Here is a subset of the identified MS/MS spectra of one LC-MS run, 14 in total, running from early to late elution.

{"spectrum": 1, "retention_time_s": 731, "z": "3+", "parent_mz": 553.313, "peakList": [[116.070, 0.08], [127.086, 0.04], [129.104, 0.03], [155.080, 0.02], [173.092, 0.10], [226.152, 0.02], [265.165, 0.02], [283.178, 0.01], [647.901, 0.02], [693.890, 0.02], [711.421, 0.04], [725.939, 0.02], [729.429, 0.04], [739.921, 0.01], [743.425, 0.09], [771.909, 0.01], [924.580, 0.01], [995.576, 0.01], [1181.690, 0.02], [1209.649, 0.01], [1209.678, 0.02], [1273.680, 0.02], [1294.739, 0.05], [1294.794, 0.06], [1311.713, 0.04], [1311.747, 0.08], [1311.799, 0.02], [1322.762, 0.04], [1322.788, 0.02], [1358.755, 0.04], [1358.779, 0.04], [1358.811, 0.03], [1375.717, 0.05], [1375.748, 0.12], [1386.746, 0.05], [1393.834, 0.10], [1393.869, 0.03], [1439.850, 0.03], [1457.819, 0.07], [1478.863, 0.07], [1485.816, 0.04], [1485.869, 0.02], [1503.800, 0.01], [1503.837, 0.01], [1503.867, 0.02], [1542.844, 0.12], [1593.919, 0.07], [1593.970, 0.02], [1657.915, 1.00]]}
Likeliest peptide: GPKPLFRRM[Oxidation]SSLVGP (prob. 90%)
Fragment assignments:
m/z 1657.92: precursor
m/z 1542.84: b14
m/z 1375.75: y12
m/z 173.09: y2
m/z 743.43: b13++
m/z 1311.75: y12-CH4SO
m/z 116.07: y1
m/z 1478.86: b14-CH4SO
m/z 1386.75: b12
m/z 1485.82: b13
m/z 127.09: a2
m/z 1322.76: b12-CH4SO
m/z 1439.85: y13-CH4SO
m/z 693.89: b12++
m/z 265.17: b3-H2O
m/z 1209.68: b11-CH4SO
m/z 155.08: b2
m/z 1273.68: b11
m/z 1503.84: y13
m/z 283.18: b3

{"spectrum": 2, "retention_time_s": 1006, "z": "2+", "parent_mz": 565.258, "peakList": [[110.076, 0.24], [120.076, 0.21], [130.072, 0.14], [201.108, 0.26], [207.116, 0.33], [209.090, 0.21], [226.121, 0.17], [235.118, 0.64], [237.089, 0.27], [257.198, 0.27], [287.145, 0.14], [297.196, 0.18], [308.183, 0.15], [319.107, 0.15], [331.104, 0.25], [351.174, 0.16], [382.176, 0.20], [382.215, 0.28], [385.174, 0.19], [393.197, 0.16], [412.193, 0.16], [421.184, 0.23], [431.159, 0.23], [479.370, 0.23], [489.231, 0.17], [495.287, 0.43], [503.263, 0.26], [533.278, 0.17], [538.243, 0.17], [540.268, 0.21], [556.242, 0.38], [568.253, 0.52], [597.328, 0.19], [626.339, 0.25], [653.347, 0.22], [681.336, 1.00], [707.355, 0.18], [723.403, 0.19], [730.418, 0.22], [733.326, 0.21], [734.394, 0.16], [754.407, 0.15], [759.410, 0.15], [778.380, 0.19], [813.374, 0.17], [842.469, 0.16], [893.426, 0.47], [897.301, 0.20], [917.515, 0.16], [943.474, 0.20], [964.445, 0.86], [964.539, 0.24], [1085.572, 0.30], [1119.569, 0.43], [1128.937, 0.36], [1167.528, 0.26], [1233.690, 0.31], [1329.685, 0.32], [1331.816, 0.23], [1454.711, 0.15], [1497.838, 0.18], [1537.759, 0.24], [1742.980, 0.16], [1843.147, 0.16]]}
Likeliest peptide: GEPHFLPDAM[Oxidation] (prob. 99%)
Fragment assignments:
m/z 681.34: b6
m/z 964.45: b9
m/z 568.25: b5
m/z 893.43: b8
m/z 556.24: precursor-H2O++
m/z 237.09: y2
m/z 431.16: y4-H2O
m/z 421.18: b4
m/z 385.17: y4-CH4SO
m/z 778.38: b7
m/z 707.36: int. PHFLPD

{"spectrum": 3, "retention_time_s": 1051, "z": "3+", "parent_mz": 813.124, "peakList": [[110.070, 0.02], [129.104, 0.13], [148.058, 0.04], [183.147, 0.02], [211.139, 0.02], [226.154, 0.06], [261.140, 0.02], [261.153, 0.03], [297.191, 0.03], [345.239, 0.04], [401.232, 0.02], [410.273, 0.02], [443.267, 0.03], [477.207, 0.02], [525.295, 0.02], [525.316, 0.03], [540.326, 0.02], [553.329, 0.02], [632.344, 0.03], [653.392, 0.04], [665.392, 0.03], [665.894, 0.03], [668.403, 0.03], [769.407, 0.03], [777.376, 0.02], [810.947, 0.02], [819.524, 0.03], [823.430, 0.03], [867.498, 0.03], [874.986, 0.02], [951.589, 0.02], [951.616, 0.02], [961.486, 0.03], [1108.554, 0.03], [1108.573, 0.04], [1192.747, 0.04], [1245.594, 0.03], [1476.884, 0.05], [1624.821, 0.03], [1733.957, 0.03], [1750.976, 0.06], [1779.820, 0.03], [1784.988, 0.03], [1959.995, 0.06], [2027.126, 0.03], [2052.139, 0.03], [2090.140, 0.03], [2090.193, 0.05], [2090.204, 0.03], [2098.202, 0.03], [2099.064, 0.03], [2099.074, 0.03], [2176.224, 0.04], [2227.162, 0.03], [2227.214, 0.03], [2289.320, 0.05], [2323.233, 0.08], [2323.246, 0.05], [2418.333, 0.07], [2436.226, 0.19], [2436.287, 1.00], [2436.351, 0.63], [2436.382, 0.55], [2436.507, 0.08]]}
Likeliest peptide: LPKADKKAVIQHFQEKVESLE (prob. 90%)
Fragment assignments:
m/z 2090.19: b18
m/z 1476.88: b13
m/z 1192.75: b11
m/z 148.06: y1
m/z 653.39: b6
m/z 1245.59: y10
m/z 1108.55: y9
m/z 867.50: b15++
m/z 961.49: y8
m/z 665.89: b12++ iso1
m/z 2227.21: y19
m/z 665.39: b12++
m/z 2099.07: y18
m/z 1733.96: b15
m/z 1784.99: y15
m/z 525.30: b5
m/z 261.14: y2
m/z 477.21: y4
m/z 211.14: b2
m/z 410.27: b4
m/z 183.15: a2
m/z 951.59: b9
m/z 110.07: imm H

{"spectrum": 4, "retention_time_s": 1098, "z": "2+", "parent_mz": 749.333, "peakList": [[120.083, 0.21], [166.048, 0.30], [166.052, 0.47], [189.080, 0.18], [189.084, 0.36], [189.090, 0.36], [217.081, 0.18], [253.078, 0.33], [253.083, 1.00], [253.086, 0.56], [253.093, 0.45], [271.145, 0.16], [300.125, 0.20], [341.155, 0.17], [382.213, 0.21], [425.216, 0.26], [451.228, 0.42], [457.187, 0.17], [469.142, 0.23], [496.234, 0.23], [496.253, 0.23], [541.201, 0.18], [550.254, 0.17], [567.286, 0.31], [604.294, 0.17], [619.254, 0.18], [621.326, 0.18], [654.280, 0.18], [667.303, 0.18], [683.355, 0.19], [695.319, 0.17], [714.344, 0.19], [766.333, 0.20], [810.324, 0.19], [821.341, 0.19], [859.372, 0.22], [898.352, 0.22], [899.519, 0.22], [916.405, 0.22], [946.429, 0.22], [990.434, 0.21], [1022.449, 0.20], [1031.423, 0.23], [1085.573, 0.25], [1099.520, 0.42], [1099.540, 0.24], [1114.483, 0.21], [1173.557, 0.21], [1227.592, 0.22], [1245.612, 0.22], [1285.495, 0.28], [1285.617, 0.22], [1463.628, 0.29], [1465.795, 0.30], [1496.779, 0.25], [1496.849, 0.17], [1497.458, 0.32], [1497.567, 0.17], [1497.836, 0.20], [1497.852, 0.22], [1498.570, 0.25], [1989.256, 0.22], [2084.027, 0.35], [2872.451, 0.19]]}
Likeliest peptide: APVNNAFSDDTLSM[Oxidation] (prob. 99%)
Fragment assignments:
m/z 253.09: y2
m/z 166.05: y1
m/z 189.08: y2-CH4SO
m/z 567.29: b6
m/z 496.25: b5
m/z 1031.42: b10
m/z 916.41: b9
m/z 120.08: imm F
m/z 1114.48: b11-H2O
m/z 382.21: b4
m/z 714.34: b7
m/z 550.25: b6-NH3

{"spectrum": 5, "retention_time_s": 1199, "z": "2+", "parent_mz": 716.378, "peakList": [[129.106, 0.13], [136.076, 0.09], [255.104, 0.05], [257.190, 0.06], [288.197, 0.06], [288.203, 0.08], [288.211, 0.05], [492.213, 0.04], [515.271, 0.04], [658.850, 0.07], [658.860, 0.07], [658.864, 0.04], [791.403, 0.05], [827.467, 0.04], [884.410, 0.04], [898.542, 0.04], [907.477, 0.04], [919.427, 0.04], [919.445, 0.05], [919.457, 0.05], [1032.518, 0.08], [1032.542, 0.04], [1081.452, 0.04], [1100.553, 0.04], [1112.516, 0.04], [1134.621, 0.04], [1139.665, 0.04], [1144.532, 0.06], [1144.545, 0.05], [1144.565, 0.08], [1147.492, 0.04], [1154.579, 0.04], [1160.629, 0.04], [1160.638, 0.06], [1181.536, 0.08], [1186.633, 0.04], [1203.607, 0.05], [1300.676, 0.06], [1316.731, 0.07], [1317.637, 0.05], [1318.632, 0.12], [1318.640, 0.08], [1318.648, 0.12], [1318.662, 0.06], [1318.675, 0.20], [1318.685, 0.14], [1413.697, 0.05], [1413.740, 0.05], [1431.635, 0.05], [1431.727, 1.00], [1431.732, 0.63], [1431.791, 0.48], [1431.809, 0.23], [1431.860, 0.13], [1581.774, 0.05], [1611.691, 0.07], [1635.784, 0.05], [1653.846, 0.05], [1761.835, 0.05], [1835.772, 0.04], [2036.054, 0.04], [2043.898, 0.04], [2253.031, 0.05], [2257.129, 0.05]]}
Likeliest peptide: DRKLGAWVCDRL (prob. 90%)
Fragment assignments:
m/z 288.20: y2
m/z 1144.57: b10
m/z 1032.52: y9
m/z 1316.73: y11
m/z 1300.68: b11
m/z 255.10: b2-NH3
m/z 919.45: y8
m/z 515.27: b9++
m/z 827.47: b7
m/z 658.86: y11++
m/z 1160.63: y10

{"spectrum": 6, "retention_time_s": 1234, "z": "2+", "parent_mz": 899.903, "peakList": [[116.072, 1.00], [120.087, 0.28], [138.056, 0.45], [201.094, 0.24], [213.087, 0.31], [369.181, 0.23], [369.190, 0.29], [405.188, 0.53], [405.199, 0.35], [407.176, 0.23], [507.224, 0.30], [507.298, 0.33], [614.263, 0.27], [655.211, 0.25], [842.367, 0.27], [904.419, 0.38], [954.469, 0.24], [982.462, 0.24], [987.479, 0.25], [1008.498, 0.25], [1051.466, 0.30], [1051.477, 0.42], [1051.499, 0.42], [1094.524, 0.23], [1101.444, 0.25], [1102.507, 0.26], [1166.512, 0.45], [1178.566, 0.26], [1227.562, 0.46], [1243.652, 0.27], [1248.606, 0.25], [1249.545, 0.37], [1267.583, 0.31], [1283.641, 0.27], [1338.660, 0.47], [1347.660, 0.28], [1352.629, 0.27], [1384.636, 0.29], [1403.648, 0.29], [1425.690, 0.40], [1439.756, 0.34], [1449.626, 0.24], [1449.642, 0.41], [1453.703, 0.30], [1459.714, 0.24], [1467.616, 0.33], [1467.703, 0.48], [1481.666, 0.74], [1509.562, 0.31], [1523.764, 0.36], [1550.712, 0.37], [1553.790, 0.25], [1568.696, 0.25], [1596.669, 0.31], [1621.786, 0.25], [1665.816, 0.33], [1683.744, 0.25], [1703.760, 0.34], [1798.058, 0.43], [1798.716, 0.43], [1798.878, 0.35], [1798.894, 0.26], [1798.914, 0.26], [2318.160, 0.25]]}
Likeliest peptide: DPPM[Oxidation]TKAFFDTAEESP (prob. 90%)
Fragment assignments:
m/z 116.07: y1
m/z 1166.51: b10
m/z 1051.50: b9
m/z 1449.64: b13-H2O
m/z 904.42: b8
m/z 1249.55: b11-H2O
m/z 1267.58: b11
m/z 1596.67: b14
m/z 213.09: b2
m/z 1403.65: b13-CH4SO
m/z 842.37: b15++
m/z 1683.74: b15
m/z 1568.70: y14-H2O

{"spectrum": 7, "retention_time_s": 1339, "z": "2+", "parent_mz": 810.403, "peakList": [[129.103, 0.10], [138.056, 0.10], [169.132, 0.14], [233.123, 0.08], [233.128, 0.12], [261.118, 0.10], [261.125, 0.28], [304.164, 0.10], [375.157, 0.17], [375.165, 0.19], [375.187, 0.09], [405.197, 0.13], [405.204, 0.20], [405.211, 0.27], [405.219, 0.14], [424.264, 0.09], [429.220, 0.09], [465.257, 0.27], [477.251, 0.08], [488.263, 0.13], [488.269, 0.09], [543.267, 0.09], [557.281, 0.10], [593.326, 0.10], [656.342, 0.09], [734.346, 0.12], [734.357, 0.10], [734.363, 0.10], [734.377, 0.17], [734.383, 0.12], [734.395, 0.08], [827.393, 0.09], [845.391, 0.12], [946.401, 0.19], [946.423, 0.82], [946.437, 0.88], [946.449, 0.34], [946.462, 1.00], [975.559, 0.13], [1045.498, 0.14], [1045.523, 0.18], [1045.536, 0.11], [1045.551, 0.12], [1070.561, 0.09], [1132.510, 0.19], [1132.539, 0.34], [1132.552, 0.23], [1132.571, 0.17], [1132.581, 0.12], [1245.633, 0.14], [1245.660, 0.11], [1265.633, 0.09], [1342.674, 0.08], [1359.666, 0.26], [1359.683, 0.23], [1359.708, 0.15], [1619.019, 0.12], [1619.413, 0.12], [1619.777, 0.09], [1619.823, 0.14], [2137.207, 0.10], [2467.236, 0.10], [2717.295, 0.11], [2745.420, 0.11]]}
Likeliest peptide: M[Oxidation]INLSVPDTIDERT (prob. 99%)
Fragment assignments:
m/z 946.45: y8
m/z 261.13: b2
m/z 405.21: y3
m/z 1132.55: y10
m/z 1359.68: y12
m/z 375.17: b3
m/z 1045.52: y9
m/z 1245.63: y11
m/z 488.26: b4
m/z 233.13: a2
m/z 557.28: b5-H2O
m/z 734.36: y6
m/z 656.34: b6-H2O
m/z 1342.67: y12-NH3

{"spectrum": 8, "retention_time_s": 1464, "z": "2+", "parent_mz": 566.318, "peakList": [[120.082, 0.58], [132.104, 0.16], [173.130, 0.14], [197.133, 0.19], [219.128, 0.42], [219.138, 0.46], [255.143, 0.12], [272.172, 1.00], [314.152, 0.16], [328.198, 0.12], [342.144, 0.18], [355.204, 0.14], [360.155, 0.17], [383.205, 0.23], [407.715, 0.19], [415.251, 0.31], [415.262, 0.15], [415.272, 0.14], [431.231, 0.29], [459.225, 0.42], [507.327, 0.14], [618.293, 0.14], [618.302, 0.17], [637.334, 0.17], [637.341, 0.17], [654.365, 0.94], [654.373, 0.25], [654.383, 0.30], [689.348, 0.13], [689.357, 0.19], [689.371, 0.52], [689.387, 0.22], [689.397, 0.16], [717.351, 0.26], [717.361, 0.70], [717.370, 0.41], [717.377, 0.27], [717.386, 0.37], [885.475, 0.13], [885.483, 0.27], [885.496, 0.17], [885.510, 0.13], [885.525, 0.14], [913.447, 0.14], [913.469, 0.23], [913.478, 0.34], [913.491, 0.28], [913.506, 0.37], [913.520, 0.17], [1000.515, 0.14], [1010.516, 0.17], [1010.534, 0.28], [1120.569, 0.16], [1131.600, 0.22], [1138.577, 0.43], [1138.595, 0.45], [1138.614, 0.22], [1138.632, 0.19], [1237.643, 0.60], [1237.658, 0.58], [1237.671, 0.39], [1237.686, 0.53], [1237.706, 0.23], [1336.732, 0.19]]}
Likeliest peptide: AERFNVPVSL (prob. 90%)
Fragment assignments:
m/z 120.08: imm F
m/z 689.37: a6
m/z 219.14: y2
m/z 717.37: b6
m/z 415.25: y4
m/z 913.49: b8
m/z 407.72: b7++
m/z 618.30: b5
m/z 913.52: y8-H2O
m/z 885.50: a8
m/z 132.10: y1
m/z 1000.52: b9

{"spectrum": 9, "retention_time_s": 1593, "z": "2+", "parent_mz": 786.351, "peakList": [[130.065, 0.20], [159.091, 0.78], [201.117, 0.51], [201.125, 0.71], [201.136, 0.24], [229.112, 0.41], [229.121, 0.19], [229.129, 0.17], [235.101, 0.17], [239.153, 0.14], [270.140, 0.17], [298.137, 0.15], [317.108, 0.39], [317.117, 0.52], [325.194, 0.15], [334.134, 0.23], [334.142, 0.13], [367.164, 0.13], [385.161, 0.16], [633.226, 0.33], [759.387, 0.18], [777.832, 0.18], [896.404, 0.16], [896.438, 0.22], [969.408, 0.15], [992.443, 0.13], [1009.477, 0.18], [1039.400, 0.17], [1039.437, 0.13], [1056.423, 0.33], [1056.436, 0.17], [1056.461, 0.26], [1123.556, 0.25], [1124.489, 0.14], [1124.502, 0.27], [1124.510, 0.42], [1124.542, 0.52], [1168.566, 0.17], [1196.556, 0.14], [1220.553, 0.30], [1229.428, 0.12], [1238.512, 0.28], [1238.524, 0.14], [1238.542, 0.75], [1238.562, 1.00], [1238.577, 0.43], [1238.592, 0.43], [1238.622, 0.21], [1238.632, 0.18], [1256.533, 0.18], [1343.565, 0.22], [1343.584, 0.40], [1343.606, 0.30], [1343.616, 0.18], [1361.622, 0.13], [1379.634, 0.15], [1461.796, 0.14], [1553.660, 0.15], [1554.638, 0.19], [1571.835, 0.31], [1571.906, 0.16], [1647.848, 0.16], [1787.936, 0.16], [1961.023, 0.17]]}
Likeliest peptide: DLSSLSRYSDNWE (prob. 99%)
Fragment assignments:
m/z 1238.56: b11
m/z 159.09: imm W
m/z 1238.54: y10-H2O
m/z 201.13: a2
m/z 1124.51: b10
m/z 1343.58: y11
m/z 317.11: int. SDN
m/z 633.23: y5-NH3
m/z 1220.55: b11-H2O
m/z 229.12: b2
m/z 759.39: b7
m/z 777.83: precursor-NH3++
m/z 1256.53: y10
m/z 1009.48: b9
m/z 1056.44: y8
m/z 1039.40: y8-NH3
m/z 298.14: b3-H2O
m/z 969.41: y7
m/z 334.14: y2

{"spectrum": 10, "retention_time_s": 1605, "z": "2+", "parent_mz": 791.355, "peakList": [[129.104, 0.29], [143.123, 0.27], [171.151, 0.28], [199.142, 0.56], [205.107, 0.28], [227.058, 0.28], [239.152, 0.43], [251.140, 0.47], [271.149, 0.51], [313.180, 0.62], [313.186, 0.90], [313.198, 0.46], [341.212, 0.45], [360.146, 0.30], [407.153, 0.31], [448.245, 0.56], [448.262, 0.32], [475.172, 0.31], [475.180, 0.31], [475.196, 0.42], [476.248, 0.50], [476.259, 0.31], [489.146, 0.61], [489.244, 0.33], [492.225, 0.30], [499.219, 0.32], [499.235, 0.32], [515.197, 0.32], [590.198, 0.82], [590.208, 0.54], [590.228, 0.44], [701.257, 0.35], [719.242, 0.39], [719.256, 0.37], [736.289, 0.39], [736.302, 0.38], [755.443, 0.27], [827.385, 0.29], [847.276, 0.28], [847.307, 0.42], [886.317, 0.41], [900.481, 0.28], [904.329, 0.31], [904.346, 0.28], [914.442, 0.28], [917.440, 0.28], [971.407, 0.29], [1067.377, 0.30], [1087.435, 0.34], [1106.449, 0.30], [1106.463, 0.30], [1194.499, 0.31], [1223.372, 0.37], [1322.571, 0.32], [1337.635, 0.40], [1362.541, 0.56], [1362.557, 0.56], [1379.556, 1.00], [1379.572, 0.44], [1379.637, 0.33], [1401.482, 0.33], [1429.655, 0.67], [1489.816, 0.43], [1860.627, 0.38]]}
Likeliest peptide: VVNYPFDDDEQGLA (prob. 90%)
Fragment assignments:
m/z 313.19: b3
m/z 1362.54: b12-NH3
m/z 199.14: b2
m/z 476.25: b4
m/z 1379.57: b12
m/z 1322.57: b11
m/z 1194.50: b10
m/z 1106.46: y10
m/z 171.15: a2

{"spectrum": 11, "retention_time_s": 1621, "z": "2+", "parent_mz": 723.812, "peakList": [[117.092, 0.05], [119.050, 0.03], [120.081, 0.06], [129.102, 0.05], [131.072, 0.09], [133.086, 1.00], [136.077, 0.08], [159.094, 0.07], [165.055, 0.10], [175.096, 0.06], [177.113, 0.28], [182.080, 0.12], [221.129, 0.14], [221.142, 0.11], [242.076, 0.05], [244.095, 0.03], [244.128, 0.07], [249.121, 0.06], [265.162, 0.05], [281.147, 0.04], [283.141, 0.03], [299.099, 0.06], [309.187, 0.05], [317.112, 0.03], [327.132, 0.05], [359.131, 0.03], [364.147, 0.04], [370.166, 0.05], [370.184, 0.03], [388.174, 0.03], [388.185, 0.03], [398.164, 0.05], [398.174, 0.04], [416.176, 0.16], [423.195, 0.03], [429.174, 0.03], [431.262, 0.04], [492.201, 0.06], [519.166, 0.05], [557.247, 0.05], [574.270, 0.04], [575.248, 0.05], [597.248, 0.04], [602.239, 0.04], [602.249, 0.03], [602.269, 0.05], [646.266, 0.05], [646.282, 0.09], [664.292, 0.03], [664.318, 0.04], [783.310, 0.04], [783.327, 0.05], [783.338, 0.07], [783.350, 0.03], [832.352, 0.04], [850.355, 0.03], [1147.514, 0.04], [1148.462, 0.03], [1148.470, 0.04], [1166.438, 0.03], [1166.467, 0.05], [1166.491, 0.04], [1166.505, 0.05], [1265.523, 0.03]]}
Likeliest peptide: TFDQTAWGDSGVY (prob. 99%)
Fragment assignments:
m/z 416.18: int. DQTA
m/z 221.13: a2
m/z 182.08: y1
m/z 646.28: b6-H2O
m/z 136.08: imm Y
m/z 244.13: int. SGV
m/z 249.12: b2
m/z 120.08: imm F
m/z 492.20: b4
m/z 575.25: b5-H2O
m/z 783.33: y7
m/z 1166.47: b11
m/z 364.15: b3
m/z 832.35: b7-H2O
m/z 597.25: y6
m/z 281.15: y2
m/z 664.29: b6
m/z 1148.46: b11-H2O
m/z 1265.52: b12
m/z 359.13: int. WGD

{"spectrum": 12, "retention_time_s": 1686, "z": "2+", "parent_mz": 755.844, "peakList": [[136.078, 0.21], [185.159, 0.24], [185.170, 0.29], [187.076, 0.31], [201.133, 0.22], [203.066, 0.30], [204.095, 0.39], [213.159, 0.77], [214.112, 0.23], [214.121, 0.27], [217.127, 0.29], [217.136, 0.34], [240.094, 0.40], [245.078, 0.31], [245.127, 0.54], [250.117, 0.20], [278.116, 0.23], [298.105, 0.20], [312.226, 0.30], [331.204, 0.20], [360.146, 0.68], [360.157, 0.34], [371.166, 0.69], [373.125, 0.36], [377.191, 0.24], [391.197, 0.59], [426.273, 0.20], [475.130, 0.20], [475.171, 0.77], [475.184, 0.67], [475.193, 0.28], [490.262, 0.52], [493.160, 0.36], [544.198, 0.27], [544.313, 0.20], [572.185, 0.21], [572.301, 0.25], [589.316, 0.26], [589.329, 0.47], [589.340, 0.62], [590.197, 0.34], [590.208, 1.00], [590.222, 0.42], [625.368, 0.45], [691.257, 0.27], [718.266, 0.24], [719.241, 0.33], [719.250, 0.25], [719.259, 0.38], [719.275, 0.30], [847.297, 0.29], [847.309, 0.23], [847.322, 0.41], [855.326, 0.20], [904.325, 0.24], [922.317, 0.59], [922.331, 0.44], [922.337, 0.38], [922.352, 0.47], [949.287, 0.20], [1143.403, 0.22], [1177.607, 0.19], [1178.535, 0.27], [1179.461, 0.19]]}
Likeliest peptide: LVVNYPFDDDEQG (prob. 99%)
Fragment assignments:
m/z 213.16: b2
m/z 589.33: b5
m/z 204.10: y2
m/z 922.34: y8
m/z 312.23: b3
m/z 1178.54: b10
m/z 572.30: b5-NH3
m/z 904.33: y8-H2O
m/z 136.08: imm Y
m/z 426.27: b4

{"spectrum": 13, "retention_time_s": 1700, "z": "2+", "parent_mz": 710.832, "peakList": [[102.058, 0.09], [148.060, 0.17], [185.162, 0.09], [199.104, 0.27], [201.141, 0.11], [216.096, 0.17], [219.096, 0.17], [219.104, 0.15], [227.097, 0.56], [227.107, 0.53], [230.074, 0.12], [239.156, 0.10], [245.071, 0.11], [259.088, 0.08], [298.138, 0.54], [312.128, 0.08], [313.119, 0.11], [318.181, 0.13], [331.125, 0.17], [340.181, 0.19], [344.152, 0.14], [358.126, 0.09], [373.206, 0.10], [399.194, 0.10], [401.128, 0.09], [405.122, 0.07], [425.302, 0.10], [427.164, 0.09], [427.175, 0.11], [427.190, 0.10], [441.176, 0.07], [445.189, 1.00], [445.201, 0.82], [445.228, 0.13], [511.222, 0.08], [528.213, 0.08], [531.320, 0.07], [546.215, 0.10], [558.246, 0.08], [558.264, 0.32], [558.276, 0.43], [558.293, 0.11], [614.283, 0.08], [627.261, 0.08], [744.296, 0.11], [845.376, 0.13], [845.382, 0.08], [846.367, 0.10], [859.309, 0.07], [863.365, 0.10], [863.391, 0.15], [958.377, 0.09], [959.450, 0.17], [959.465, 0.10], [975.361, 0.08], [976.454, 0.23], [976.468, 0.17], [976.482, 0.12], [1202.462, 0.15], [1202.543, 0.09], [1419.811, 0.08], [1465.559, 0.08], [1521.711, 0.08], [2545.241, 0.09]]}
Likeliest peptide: TNDSQLGFLPEAE (prob. 99%)
Fragment assignments:
m/z 445.19: y4
m/z 298.14: int. PEA
m/z 558.28: y5
m/z 976.47: b9
m/z 148.06: y1
m/z 219.10: y2
m/z 959.45: b9-NH3
m/z 331.13: b3
m/z 216.10: b2
m/z 863.39: b8
m/z 845.38: b8-H2O
m/z 318.18: int. LGF
m/z 313.12: b3-H2O
m/z 427.18: y4-H2O
m/z 846.37: b8-NH3
m/z 546.22: b5
m/z 401.13: b4-NH3
m/z 528.21: b5-H2O

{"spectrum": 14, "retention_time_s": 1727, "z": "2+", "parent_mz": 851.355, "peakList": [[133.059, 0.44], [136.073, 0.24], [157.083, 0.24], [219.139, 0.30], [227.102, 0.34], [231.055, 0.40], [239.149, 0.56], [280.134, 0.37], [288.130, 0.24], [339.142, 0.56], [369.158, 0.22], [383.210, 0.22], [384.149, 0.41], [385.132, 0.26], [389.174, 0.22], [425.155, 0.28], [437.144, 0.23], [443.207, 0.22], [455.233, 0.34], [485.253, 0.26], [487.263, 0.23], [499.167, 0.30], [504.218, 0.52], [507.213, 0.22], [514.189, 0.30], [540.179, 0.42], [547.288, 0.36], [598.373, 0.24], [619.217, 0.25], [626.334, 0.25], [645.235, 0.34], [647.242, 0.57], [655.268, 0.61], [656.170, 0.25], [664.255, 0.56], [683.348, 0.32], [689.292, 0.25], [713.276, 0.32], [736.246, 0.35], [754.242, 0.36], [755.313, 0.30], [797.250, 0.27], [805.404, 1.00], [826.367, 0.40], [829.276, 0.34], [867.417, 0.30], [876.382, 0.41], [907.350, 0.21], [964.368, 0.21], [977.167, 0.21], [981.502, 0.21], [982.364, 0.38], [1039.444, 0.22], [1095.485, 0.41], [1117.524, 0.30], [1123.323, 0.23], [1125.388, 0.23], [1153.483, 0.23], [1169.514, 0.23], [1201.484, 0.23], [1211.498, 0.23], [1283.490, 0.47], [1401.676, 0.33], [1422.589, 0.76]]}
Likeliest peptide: YGYVLDDPDPDDGFN (prob. 90%)
Fragment assignments:
m/z 1422.59: b13
m/z 647.24: y6-NH3
m/z 664.26: y6
m/z 133.06: y1
m/z 384.15: b3
m/z 826.37: b7
m/z 280.13: y2
m/z 136.07: imm Y
m/z 1201.48: y11-H2O

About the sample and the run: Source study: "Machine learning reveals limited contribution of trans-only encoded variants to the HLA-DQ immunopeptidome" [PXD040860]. The sample was taken from Homo sapiens. Recorded for this sample: run type: fraction series; strain: IHW09084; material: HLA-homozygous B lymphoblastoid cells; medium: RPMI with 15% fetal bovine serum and sodium pyruvate; extract: HLA-DQ-bound peptides (SPVL3 antibody affinity eluate); fraction: RP-HPLC fraction 22. A protease was not used on the sample before the peptides were measured. The instrument was TripleTOF 5600.